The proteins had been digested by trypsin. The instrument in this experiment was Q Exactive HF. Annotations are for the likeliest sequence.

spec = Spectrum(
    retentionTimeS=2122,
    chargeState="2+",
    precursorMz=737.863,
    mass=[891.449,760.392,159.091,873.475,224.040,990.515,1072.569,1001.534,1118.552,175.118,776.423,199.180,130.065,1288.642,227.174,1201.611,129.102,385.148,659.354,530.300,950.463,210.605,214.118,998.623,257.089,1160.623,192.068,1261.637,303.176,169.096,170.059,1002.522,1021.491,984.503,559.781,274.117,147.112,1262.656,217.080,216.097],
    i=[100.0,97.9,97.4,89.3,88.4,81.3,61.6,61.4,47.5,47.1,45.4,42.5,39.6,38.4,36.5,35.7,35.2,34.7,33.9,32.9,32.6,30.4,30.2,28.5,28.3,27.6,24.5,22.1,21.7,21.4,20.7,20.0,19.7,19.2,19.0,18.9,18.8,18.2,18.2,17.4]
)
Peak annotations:
* 175.118 = y1 +R
* 303.176 = y2 +Q
* 530.300 = y4 +QV
* 760.392 = y6 +TE
* 873.475 = y7 +L
* 1001.534 = y8 +Q
* 1072.569 = y9 +A
* 1201.611 = y10 +E
* 1288.642 = y11 +S
* 274.117 = b2 +WS
* 984.503 = y8-NH3
* 385.148 = b3-H2O
* 217.080 = SE internal
* 159.091 = imm(W)
Possible sequences:
#1 WSEAQLTEQVQR - fairly confident
Modifications: none
Theoretical neutral mass: 1473.7212 Da
Intensity explained: 42%
Cleavages seen: 9 of 11
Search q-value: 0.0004
Neutral mass: 1473.711 Da
Order not shown by the fragments: T7-E8, Q9-V10